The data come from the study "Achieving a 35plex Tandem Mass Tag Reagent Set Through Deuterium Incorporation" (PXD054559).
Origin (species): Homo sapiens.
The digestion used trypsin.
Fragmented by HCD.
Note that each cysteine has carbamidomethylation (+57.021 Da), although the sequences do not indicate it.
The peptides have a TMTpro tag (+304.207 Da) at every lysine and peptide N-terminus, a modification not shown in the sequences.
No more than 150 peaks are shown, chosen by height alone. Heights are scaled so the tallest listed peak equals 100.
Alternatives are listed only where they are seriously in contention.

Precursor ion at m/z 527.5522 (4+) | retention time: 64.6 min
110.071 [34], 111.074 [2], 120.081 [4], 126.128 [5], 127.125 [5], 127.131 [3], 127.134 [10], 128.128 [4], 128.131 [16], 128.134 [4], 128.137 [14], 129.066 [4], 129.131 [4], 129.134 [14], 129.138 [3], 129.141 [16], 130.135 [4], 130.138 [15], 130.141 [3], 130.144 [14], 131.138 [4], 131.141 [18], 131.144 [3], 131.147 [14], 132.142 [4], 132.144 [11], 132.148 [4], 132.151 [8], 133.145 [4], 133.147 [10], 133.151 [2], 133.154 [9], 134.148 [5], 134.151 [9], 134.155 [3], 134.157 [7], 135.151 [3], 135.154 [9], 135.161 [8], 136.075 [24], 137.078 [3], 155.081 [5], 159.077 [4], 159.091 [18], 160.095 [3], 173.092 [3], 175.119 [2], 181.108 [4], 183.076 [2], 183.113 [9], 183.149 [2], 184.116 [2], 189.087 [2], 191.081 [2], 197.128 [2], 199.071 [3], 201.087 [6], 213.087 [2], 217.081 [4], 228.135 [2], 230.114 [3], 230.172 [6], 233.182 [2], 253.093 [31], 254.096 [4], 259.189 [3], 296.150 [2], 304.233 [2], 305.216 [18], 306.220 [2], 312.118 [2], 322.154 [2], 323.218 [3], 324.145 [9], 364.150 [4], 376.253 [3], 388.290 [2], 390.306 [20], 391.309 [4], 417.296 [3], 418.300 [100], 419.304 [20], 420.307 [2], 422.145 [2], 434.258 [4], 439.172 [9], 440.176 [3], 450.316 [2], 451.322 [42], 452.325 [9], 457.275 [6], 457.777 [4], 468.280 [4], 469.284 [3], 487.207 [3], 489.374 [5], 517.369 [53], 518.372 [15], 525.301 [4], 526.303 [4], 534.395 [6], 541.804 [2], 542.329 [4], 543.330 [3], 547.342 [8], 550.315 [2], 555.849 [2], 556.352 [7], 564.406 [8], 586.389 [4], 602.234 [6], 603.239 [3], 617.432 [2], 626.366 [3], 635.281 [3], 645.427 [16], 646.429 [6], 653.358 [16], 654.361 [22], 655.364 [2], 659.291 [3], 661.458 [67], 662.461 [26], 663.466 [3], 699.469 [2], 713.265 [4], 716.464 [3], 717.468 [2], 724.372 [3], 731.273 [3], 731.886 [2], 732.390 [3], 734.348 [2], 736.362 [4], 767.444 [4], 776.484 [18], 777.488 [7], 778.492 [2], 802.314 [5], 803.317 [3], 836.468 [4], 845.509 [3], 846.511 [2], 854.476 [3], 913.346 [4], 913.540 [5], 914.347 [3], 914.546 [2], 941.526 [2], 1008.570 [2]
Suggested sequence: LVQAEYWHDPIK, probability 99%
Formula: C87[13C]14H153N19[15N]4O25
Monoisotopic mass: 2106.1759 Da
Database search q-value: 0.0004
Observed mass: 2106.180 Da
Annotated peaks:
- 110.071: H immonium
- 111.074: H immonium iso1
- 126.128: reporter
- 127.125: reporter
- 127.131: reporter
- 127.134: reporter
- 128.128: reporter
- 128.131: reporter
- 128.134: reporter
- 128.137: reporter
- 129.131: reporter
- 129.134: reporter
- 129.138: reporter
- 129.141: reporter
- 130.135: reporter
- 130.138: reporter
- 130.141: reporter
- 130.144: reporter
- 131.138: reporter
- 131.141: reporter
- 131.144: reporter
- 131.147: reporter
- 132.142: reporter
- 132.144: reporter
- 132.148: reporter
- 132.151: reporter
- 133.145: reporter
- 133.147: reporter
- 133.151: reporter
- 133.154: reporter
- 134.148: reporter
- 134.151: reporter
- 134.155: reporter
- 134.157: reporter
- 135.151: reporter
- 135.154: reporter
- 135.161: reporter
- 136.075: Y immonium
- 137.078: Y immonium iso1
- 159.091: W immonium
- 160.095: W immonium iso1
- 173.092: internal AE-CO
- 183.076: internal AE-H2O
- 201.087: internal AE
- 213.087: internal DP
- 228.135: internal VQ
- 253.093: internal HD
- 254.096: internal HD iso1
- 296.150: internal WH-CO
- 305.216: cleaved tag
- 306.220: cleaved tag iso1
- 324.145: internal WH
- 364.150: internal AEY
- 390.306: a1
- 391.309: a1 iso1
- 418.300: b1
- 419.304: b1 iso1
- 420.307: b1 iso2
- 439.172: internal WHD
- 440.176: internal WHD iso1
- 451.322: y1
- 452.325: y1 iso1
- 457.275: y5²⁺
- 457.777: y5²⁺ iso1
- 487.207: internal YWH
- 489.374: a2
- 517.369: b2
- 518.372: b2 iso1
- 541.804: y6-NH3²⁺
- 550.315: y6²⁺
- 564.406: y2
- 602.234: internal YWHD
- 603.239: internal YWHD iso1
- 617.432: a3
- 645.427: b3
- 646.429: b3 iso1
- 661.458: y3
- 662.461: y3 iso1
- 663.466: y3 iso2
- 716.464: b4
- 717.468: b4 iso1
- 731.886: y9²⁺
- 732.390: y9²⁺ iso1
- 776.484: y4
- 777.488: y4 iso1
- 778.492: y4 iso2
- 845.509: b5
- 846.511: b5 iso1
- 913.540: y5
- 914.546: y5 iso1
- 1008.570: b6